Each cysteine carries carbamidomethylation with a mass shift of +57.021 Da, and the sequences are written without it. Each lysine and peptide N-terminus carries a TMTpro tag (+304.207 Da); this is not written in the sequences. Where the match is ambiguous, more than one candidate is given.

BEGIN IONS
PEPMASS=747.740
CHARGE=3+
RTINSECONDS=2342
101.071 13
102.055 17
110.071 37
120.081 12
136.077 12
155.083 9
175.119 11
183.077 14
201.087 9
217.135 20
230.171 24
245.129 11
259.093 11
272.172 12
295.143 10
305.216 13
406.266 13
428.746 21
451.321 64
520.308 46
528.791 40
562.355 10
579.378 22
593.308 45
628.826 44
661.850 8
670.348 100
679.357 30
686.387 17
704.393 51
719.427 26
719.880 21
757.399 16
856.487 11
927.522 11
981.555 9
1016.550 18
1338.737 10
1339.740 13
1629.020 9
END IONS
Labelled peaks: Imm-Q 101.071, Imm-F 120.081, cleaved tag 305.216, b1 406.266, y1 451.321, b2 520.308, y2-NH3 562.355, y2 579.378, y9-NH3²⁺ 661.850, b4-H2O 686.387, b4 704.393, y6 981.555, b7 1016.550, y9 1339.740
Sequence: TNPSPTNPFSSDLQK
Certainty: 99%
Other contenders: none
Elemental formula: C86[13C]14H159N21[15N]4O32; Calculated monoisotopic mass: 2240.1934 Da; Matched intensity: 35%; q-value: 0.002; Precursor neutral mass: 2240.198 Da

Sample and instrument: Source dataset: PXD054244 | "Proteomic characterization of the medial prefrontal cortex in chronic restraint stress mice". Taxon: Mus musculus. Conditions of this sample: material: medial prefrontal cortex. Digestion of the proteins employed trypsin. The peptides were measured on Orbitrap Fusion Lumos.